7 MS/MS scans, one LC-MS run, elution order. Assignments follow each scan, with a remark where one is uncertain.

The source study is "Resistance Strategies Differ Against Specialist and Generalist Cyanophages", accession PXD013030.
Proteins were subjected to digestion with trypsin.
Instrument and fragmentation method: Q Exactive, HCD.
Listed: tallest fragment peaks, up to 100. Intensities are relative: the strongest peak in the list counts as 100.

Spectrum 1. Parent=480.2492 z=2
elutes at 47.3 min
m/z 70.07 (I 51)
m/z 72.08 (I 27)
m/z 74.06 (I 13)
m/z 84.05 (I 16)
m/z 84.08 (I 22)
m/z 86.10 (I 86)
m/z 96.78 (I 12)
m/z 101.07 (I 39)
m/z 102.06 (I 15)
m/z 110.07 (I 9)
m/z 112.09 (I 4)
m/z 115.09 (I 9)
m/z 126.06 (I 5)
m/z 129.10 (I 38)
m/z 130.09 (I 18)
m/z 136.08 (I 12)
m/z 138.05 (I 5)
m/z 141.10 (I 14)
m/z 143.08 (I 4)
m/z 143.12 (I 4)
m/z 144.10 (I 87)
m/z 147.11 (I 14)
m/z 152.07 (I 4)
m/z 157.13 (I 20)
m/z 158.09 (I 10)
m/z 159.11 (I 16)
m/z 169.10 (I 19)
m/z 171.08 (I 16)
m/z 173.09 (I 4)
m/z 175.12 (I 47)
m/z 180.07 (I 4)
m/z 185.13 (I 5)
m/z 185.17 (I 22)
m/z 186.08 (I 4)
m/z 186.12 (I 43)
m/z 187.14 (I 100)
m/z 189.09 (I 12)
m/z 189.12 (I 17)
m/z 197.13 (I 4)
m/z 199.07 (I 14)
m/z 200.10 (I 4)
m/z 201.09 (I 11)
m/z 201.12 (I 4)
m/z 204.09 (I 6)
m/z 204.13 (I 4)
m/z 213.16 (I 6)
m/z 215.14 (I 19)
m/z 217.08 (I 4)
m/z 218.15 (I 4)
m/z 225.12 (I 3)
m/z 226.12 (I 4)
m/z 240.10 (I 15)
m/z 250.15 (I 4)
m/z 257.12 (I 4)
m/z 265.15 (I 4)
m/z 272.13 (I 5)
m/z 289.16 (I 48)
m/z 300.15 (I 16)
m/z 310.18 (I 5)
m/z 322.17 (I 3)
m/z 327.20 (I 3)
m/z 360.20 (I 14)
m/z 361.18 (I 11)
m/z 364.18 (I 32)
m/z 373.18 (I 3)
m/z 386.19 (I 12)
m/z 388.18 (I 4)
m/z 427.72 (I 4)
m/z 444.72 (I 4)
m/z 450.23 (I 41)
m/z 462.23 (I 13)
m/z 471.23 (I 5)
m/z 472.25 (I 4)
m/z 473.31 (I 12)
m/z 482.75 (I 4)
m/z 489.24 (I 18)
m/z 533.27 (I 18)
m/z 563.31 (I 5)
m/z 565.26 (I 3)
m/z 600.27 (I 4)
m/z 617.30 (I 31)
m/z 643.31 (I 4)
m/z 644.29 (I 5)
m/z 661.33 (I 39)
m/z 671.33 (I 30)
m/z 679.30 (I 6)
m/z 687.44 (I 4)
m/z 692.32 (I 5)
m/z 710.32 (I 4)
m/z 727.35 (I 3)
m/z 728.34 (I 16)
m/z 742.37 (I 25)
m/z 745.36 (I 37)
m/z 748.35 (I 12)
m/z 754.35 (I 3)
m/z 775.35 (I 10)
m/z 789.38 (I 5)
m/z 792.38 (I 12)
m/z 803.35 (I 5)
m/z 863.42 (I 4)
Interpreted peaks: 175.12 y1 +R, 289.16 y2 +N, 360.20 y3 +A, 489.24 y4 +E, 617.30 y5 +Q, 745.36 y6 +Q, 373.18 y6^2, 215.14 b2 +TL, 671.33 b6, 158.09 y1-NH3, 272.13 y2-NH3, 471.23 y4-H2O, 600.27 y5-NH3, 727.35 y6-H2O, 728.34 y6-NH3, 364.18 y6-H2O^2, 197.13 b2-H2O, 74.06 a1, 187.14 a2, 84.05 imm. E-H2O, 86.10 imm. L/I, 101.07 imm. Q, 102.06 imm. E, 112.09 imm. R-NH3
Leading candidate: TLQQEANR
Estimated confidence: secure
Precursor mass error: +0.7 ppm
Bonds covered: 6 of 7

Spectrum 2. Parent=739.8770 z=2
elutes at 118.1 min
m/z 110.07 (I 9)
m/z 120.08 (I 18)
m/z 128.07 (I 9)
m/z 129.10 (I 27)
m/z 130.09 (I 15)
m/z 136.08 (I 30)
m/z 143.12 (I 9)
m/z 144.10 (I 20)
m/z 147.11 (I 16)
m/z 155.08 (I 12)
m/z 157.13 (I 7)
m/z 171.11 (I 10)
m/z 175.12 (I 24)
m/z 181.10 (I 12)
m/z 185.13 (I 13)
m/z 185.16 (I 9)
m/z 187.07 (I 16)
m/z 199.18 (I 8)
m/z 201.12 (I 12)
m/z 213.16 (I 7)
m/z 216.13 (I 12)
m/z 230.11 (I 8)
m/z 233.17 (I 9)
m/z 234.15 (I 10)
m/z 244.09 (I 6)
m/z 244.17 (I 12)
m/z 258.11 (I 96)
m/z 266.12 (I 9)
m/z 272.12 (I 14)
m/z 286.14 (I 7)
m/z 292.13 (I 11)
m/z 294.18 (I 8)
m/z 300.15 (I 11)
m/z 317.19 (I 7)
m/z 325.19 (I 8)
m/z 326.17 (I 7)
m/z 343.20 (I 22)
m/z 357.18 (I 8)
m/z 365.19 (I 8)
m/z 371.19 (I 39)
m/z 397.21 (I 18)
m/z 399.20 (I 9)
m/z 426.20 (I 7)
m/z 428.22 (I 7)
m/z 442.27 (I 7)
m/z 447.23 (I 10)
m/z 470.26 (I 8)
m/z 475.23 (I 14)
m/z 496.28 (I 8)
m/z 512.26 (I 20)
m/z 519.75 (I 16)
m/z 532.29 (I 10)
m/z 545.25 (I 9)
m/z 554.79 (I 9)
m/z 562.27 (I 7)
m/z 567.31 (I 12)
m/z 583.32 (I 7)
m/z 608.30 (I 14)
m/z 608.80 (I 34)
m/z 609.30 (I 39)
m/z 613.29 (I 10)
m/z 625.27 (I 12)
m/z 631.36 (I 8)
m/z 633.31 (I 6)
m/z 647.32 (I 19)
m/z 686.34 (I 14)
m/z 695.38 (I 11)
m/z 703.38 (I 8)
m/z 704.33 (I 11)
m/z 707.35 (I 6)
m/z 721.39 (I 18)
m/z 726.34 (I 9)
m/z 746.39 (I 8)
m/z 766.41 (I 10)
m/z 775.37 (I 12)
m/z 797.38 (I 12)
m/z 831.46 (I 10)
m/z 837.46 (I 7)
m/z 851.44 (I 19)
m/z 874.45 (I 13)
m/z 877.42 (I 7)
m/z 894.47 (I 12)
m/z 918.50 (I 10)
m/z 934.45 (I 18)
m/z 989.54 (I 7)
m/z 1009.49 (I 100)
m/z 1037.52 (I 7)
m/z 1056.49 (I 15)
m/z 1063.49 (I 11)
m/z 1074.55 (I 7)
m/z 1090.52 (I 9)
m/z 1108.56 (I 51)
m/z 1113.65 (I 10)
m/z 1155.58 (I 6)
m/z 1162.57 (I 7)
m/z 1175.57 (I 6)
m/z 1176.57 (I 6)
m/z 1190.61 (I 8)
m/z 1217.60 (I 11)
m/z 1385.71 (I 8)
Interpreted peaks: 175.12 y1 +R, 447.23 y4 +SQG, 562.27 y5 +D, 633.31 y6 +A, 704.33 y7 +A, 775.37 y8 +A, 874.45 y9 +V, 1175.57 y12 +TEA, 1056.49 y11-H2O, 1176.57 y12 13C
Leading candidate: TSLTEAVAAADSQGR with an M+2 precursor
Estimated confidence: favoured

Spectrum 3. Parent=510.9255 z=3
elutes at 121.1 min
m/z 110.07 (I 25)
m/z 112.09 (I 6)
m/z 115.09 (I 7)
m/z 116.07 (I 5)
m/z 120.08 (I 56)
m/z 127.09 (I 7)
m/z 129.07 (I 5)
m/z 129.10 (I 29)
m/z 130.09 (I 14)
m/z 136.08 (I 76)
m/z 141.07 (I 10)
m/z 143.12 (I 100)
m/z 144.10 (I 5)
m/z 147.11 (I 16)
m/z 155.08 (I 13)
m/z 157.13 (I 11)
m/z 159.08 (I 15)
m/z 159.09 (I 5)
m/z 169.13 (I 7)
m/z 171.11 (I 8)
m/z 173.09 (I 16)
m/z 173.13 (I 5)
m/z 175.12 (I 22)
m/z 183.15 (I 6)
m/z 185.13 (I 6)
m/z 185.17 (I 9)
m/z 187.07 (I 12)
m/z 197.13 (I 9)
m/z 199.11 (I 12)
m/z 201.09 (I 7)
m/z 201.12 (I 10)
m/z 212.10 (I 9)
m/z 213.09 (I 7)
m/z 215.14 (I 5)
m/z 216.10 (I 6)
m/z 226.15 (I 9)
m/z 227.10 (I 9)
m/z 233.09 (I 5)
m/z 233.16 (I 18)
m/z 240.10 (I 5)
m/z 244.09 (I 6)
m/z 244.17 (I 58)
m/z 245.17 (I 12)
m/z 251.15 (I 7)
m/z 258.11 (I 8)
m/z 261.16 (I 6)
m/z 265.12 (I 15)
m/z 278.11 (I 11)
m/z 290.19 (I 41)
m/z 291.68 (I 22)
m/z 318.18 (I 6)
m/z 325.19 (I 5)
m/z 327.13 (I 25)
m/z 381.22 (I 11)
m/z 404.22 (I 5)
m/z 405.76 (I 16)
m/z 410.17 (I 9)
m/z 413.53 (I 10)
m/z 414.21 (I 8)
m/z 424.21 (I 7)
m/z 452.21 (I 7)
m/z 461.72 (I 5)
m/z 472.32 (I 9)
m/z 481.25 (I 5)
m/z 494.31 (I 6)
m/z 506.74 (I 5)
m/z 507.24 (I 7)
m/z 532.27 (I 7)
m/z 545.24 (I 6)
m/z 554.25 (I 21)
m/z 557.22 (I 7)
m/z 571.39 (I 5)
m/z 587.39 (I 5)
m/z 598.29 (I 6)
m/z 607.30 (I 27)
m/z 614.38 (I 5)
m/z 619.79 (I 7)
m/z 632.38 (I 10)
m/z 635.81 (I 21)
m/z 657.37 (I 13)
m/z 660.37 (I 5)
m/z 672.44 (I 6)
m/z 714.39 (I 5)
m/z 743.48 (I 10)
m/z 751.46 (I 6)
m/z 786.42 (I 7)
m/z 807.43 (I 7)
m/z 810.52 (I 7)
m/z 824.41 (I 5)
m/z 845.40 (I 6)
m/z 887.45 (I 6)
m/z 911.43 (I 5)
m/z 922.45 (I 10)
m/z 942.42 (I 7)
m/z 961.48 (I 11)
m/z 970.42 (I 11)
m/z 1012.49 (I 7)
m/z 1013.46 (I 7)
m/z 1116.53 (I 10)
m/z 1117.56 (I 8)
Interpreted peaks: 147.11 y1 +K, 244.17 y2 +P, 381.22 y3 +H, 494.31 y4 +L, 657.37 y5 +Y, 786.42 y6 +E, 1116.53 y10, 607.30 y11^2 +P, 171.11 b1 +[+57.0215]-I, 318.18 b2 +F, 129.10 y1-H2O, 130.09 y1-NH3, 226.15 y2-H2O, 598.29 y11-H2O^2, 143.12 a1, 290.19 a2, 212.10 internal-PGG, 327.13 internal-PGGD, 414.21 internal-YLH, 507.24 internal-TEYL, 557.22 internal-PGGDTE, 110.07 imm. H, 120.08 imm. F, 136.08 imm. Y
Leading candidate: [+57.0215]-IFPGGDTEYLHPK
Estimated confidence: favoured

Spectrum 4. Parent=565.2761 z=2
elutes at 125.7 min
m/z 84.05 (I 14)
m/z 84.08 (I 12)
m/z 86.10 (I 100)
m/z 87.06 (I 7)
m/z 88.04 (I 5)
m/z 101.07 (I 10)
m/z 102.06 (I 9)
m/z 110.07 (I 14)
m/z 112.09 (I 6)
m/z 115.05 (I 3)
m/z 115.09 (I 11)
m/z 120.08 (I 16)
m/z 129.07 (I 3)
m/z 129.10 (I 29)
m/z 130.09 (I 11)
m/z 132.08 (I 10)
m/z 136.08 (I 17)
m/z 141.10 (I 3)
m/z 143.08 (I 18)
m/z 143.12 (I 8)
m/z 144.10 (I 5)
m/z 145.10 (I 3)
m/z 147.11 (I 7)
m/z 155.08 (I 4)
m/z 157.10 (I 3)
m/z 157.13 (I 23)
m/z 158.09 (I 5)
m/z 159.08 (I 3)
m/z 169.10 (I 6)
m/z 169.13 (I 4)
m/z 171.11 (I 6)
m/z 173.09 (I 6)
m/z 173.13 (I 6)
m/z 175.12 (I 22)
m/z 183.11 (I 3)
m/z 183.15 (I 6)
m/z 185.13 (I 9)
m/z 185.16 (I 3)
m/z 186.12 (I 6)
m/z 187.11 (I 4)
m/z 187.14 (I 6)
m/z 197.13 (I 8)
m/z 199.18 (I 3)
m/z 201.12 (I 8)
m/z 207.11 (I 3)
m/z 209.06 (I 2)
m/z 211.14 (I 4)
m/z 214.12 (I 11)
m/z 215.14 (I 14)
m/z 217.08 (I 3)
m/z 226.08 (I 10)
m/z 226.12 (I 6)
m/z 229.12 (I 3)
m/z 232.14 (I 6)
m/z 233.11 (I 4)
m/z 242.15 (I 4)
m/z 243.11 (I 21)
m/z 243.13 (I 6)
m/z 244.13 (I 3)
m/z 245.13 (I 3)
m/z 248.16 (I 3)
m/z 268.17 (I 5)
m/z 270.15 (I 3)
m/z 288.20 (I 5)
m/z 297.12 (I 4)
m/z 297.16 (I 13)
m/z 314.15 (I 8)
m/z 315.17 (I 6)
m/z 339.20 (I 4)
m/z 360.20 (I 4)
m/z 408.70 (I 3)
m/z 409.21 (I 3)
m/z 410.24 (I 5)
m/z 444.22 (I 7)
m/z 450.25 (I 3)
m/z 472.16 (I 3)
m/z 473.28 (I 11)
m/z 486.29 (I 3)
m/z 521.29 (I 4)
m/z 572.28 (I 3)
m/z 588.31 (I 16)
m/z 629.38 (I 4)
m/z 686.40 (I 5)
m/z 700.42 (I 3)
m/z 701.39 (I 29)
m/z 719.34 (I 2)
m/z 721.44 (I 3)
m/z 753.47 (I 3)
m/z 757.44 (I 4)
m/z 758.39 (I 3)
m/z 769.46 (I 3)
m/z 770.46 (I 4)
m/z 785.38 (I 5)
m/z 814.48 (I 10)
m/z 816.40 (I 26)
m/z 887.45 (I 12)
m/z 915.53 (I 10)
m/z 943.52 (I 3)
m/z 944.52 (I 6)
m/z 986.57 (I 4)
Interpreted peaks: 175.12 y1 +R, 409.21 y3 +FS, 572.28 y4 +Y, 719.34 y5 +F, 816.40 y6 +P, 408.70 y6^2, 887.45 y7 +A, 444.22 y7^2, 243.11 b2 +NQ, 314.15 b3 +A, 158.09 y1-NH3, 226.08 b2-NH3, 297.12 b3-NH3, 87.06 a1, 84.05 imm. Q-NH3, 101.07 imm. Q, 112.09 imm. R-NH3, 120.08 imm. F, 136.08 imm. Y
Leading candidate: NQAPFYFSR
Estimated confidence: secure
Precursor mass error: +2.1 ppm
Bonds covered: 6 of 8

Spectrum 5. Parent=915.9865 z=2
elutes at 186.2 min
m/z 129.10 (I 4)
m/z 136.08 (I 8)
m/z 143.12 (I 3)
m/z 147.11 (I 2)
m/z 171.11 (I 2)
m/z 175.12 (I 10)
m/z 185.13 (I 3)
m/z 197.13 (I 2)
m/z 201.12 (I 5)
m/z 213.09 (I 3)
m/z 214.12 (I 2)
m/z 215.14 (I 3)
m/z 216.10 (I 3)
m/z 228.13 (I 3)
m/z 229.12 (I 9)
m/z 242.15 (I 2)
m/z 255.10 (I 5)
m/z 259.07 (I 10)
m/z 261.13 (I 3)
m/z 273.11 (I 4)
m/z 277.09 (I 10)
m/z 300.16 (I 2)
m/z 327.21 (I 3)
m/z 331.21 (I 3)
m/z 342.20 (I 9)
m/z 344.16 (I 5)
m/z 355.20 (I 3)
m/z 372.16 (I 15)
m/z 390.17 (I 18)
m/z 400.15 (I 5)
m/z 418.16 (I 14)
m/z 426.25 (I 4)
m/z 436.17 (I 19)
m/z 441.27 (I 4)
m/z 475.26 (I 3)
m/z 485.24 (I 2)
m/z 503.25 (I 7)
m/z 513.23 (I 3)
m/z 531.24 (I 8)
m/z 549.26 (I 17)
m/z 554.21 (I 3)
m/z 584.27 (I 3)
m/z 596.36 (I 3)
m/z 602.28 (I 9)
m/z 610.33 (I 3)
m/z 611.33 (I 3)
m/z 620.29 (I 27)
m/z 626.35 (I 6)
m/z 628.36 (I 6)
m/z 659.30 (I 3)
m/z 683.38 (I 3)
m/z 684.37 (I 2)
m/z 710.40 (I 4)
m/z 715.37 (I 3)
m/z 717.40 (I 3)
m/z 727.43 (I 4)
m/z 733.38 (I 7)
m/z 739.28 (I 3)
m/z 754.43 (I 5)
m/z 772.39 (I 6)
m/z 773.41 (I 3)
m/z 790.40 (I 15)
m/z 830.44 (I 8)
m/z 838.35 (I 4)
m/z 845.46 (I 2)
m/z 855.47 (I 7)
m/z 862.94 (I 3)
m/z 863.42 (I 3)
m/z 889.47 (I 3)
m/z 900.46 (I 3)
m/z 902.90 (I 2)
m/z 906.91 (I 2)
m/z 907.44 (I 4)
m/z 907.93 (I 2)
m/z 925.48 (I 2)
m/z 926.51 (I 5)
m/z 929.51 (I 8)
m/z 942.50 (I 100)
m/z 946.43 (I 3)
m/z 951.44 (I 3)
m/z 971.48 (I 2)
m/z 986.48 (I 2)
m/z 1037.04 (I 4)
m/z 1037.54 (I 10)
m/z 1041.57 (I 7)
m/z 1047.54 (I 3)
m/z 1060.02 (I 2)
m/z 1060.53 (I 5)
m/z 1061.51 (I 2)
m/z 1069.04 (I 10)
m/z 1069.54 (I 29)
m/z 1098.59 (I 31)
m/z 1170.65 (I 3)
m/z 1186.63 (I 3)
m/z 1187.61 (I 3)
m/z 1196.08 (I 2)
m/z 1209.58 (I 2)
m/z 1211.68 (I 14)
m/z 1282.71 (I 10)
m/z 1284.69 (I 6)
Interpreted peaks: 175.12 y1 +R, 331.21 y3 +GV, 717.40 y7, 845.46 y9 +GA, 942.50 y10 +P, 1041.57 y11 +V, 1098.59 y12 +G, 1211.68 y13 +L, 1282.71 y14 +A, 273.11 b2 +[+42.0106]-ET, 436.17 b3 +Y, 549.26 b4 +L, 620.29 b5 +A, 733.38 b6 +L, 790.40 b7 +G, 889.47 b8 +V, 925.48 y10-NH3, 255.10 b2-H2O, 418.16 b3-H2O, 531.24 b4-H2O, 602.28 b5-H2O, 715.37 b6-H2O, 772.39 b7-H2O, 143.12 internal-LG-CO, 171.11 internal-LG, 185.13 internal-LA, 197.13 internal-VP, 216.10 internal-GAS, 242.15 internal-ALG, 300.16 internal-VAE, 136.08 imm. Y
Leading candidate: [+42.0106]-ETYLALGVPGASVAEGVR
Estimated confidence: probable
Precursor mass error: +3.3 ppm
Bonds covered: 11 of 17

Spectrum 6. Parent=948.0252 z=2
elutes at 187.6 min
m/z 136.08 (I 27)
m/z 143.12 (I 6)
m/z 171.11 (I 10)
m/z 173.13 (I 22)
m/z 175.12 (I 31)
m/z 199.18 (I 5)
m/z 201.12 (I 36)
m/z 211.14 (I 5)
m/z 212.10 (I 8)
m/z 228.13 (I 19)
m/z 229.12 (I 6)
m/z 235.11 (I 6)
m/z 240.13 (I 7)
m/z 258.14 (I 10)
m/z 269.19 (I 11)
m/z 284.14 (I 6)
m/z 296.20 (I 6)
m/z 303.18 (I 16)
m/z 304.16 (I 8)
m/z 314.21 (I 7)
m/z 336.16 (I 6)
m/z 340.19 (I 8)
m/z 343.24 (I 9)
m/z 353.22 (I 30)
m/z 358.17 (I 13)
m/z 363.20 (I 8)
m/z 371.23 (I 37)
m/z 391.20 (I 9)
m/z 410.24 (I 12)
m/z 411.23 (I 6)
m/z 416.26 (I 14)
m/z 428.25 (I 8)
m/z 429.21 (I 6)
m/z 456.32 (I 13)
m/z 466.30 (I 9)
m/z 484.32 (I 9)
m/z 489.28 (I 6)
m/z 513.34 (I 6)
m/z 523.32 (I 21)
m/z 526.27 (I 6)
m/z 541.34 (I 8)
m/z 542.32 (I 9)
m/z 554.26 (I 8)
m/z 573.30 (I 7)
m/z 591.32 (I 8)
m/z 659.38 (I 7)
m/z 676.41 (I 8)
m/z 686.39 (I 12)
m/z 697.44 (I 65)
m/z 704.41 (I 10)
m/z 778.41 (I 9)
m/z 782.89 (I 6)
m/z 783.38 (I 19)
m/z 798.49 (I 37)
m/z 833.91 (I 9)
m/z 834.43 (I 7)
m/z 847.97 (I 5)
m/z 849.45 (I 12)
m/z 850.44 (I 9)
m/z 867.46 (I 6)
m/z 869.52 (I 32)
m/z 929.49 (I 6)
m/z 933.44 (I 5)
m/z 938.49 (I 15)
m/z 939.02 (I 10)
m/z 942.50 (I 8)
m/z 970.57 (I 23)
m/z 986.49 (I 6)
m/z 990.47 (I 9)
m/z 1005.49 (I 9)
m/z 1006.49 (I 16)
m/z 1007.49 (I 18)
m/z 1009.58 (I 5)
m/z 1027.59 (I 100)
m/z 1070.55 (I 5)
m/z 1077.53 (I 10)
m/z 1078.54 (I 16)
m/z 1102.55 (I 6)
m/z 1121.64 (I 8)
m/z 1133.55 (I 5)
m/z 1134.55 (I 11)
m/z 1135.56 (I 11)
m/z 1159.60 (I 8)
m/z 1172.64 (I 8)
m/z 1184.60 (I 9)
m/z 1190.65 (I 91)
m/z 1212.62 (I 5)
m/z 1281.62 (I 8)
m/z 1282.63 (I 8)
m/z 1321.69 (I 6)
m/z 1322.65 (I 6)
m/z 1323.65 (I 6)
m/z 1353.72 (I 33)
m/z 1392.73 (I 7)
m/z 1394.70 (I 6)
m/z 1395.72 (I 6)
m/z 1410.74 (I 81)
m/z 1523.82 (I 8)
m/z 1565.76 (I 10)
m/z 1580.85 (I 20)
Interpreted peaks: 175.12 y1 +R, 303.18 y2 +Q, 416.26 y3 +I, 697.44 y6 +PAL, 798.49 y7 +T, 869.52 y8 +A, 970.57 y9 +T, 1027.59 y10 +G, 1190.65 y11 +Y, 1353.72 y12 +Y, 1410.74 y13 +G, 1523.82 y14 +L, 1580.85 y15 +G, 201.12 b2 +SL, 314.21 b3 +I, 371.23 b4 +G, 484.32 b5 +L, 541.34 b6 +G, 704.41 b7 +Y, 867.46 b8 +Y, 1009.58 y10-H2O, 1172.64 y11-H2O, 1392.73 y13-H2O, 296.20 b3-H2O, 353.22 b4-H2O, 466.30 b5-H2O, 523.32 b6-H2O, 686.39 b7-H2O, 849.45 b8-H2O, 173.13 a2, 343.24 a4, 456.32 a5, 513.34 a6, 676.41 a7, 939.02 precursor-NH3^2, 143.12 internal-IG-CO, 171.11 internal-IG, 228.13 internal-GLG, 391.20 internal-GLGY, 136.08 imm. Y
Leading candidate: SLIGLGYYGTATPALIQR with an M+1 precursor
Estimated confidence: secure
Bonds covered: 14 of 17

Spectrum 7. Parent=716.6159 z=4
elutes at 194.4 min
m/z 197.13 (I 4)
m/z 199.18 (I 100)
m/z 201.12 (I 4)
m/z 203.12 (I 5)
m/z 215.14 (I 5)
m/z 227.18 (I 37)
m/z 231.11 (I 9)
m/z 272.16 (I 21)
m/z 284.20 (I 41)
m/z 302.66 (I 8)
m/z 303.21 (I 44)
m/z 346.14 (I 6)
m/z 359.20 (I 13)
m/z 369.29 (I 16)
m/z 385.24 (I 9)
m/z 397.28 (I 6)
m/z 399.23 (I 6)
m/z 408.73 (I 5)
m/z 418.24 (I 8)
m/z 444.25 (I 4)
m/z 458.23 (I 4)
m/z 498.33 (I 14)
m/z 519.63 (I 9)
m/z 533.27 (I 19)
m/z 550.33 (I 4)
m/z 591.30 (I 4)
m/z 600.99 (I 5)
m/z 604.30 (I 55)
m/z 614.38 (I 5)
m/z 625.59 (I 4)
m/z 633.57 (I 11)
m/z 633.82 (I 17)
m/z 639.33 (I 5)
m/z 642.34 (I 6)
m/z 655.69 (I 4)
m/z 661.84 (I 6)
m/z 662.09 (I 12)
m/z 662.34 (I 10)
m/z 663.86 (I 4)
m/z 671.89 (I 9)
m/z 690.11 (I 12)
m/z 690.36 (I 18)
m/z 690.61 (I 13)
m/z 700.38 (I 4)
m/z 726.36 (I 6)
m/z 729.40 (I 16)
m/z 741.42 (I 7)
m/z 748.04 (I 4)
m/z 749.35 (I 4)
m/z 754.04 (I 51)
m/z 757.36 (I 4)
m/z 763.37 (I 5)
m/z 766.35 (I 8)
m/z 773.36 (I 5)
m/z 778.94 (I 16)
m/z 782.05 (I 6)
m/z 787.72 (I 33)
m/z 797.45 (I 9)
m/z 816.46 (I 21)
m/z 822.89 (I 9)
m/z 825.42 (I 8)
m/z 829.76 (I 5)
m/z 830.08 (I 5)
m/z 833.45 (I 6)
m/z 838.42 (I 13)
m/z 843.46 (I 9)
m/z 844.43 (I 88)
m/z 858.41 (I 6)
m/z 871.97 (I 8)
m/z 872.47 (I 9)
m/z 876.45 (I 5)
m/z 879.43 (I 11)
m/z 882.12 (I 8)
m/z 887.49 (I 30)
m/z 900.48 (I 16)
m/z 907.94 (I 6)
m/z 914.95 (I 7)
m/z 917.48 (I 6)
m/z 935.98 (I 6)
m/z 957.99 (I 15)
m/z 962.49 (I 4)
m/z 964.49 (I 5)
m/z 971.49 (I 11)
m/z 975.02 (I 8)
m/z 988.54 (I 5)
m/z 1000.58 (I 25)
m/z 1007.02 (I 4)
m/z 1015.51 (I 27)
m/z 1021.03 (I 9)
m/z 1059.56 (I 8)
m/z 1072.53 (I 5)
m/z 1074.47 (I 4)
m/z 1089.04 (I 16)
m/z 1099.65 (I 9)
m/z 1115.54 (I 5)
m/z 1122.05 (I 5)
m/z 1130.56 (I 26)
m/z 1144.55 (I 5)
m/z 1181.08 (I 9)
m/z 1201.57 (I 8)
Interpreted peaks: none made
Leading candidate: none found